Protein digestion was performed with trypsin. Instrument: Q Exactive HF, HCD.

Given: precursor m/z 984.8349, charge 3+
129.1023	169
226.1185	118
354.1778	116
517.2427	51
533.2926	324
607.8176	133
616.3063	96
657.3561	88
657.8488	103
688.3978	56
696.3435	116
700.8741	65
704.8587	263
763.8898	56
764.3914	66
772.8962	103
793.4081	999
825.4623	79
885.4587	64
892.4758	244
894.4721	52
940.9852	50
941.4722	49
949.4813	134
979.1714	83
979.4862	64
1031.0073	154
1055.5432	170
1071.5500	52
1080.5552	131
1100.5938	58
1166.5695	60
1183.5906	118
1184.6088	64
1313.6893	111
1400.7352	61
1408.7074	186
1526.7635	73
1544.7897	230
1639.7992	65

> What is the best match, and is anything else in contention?
KFLAEVHQFNVSGSPQQYVPYPTTSK
Estimated confidence: 99%

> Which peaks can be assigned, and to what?
793.41 → y7
533.29 → y5
704.86 → y12²⁺
892.48 → y8
1544.79 → b14
1408.71 → y12
1055.54 → y9
129.10 → y1-H2O
1031.01 → b18²⁺
949.48 → b17²⁺
607.82 → b10²⁺
1080.56 → b19²⁺
226.12 → int(PQ)
1183.59 → y10
354.18 → int(PQQ)
696.34 → y6
1313.69 → b11
772.90 → b14²⁺
616.31 → int(PQQYV)
657.36 → b11²⁺
979.17 → p-NH3³⁺
825.46 → b7
1526.76 → b14-H2O
764.39 → b14-NH3²⁺
700.87 → b12²⁺
1639.80 → y15
885.46 → b16²⁺
1400.74 → b12
1166.57 → y10-NH3
1100.59 → b9
688.40 → b6
763.89 → b14-H2O²⁺
1071.55 → b19-H2O²⁺
517.24 → int(PQQY)

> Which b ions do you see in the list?
b6, b7, b9, b10, b11, b12, b14, b16, b17, b18 and b19.

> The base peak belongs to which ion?
Assignment for m/z 793.4081: y7, i.e. the last 7 residues (PYPTTSK), charge 1+.